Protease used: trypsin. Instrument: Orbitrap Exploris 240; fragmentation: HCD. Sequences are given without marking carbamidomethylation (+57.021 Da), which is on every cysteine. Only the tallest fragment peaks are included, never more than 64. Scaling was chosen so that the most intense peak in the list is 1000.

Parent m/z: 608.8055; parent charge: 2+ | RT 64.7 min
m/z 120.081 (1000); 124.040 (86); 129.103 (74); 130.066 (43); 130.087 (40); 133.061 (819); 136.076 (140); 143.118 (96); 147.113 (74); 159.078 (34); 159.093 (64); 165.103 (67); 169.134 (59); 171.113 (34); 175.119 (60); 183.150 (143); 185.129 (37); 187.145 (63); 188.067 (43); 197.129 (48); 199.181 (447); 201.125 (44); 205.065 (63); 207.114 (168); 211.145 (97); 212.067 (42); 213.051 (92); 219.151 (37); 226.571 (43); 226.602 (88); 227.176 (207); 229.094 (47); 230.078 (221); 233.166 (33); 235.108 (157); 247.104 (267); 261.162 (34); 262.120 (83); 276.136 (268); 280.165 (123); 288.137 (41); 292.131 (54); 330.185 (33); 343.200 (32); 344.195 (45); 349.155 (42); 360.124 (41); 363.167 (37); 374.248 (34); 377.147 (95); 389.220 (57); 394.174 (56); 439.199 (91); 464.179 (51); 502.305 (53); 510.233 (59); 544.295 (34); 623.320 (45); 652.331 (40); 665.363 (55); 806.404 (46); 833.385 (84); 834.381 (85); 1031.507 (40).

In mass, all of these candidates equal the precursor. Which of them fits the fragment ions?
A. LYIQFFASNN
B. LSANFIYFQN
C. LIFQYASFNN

LIFQYASFNN, option C.

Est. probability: 0.99
Ions assigned:
- 133.061: y1
- 247.104: y2
- 394.174: y3
- 227.176: b2
- 374.248: b3
- 502.305: b4
- 665.363: b5
- 229.094: y2-H2O
- 230.078: y2-NH3
- 377.147: y3-NH3
- 464.179: y4-NH3
- 806.404: b7-NH3
- 199.181: a2
- 159.078: internal AS
- 207.114: internal YA-CO
- 233.166: internal IF-CO
- 235.108: internal YA
- 261.162: internal IF
- 262.120: internal FN
- 276.136: internal FQ
- 292.131: internal QY
- 349.155: internal SFN
- 363.167: internal QYA
- 389.220: internal IFQ
- 439.199: internal FQY
- 510.233: internal FQYA
- 120.081: immonium F
- 136.076: immonium Y